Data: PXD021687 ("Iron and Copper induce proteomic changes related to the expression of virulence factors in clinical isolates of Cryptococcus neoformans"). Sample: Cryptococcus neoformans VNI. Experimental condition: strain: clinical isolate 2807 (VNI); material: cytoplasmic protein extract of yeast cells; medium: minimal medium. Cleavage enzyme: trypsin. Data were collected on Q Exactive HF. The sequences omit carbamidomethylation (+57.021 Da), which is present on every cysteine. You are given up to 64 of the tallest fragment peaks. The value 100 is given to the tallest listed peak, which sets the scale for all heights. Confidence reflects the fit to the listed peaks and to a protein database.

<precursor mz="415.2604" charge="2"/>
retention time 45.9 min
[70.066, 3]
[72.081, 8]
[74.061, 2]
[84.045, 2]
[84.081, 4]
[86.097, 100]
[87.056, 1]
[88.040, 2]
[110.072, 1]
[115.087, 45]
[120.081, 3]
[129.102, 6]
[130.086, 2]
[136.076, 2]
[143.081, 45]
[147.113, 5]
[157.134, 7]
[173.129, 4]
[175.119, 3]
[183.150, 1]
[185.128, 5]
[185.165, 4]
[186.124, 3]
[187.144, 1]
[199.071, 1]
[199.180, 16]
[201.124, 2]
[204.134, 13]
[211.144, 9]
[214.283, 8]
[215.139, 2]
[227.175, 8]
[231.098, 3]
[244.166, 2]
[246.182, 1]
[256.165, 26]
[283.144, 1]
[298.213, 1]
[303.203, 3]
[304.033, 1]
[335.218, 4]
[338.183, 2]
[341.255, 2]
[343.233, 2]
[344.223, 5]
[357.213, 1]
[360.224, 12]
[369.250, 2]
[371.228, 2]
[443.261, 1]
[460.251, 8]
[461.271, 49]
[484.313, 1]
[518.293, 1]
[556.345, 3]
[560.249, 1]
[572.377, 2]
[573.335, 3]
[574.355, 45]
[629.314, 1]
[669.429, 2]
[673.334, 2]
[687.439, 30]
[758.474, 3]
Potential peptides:
#1 AALLTGVGK, 99%
Molecular formula: C37H68N10O11 | Calculated mass: 828.5069 Da | Mass error: -0.8 ppm | Share of listed intensity explained: 85% | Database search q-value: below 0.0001 | Protein: Fatty acid synthase subunit alpha, fungi type (CNAG_02100, J9VSX5) | Neutral mass: 828.506 Da
Matched peaks: 72.081 Imm-V; 74.061 Imm-T; 84.081 Imm-K-NH3; 86.097 Imm-L/I; 115.087 a(2); 129.102 y(1)-H2O; 130.086 y(1)-NH3; 143.081 b(2); 147.113 y(1); 157.134 int. AL-CO; 185.128 int. AL; 186.124 y(2)-H2O; 187.144 int. LT-CO; 199.180 int. LL-CO; 204.134 y(2); 215.139 int. LT; 227.175 int. LL; 256.165 b(3); 298.213 int. ALL; 303.203 y(3); 335.218 y(7)-H2O++; 341.255 a(4); 344.223 y(7)++; 360.224 y(4); 369.250 b(4); 371.228 y(8)-NH3++; 443.261 y(5)-H2O; 461.271 y(5); 556.345 y(6)-H2O; 574.355 y(6); 669.429 y(7)-H2O; 687.439 y(7); 758.474 y(8)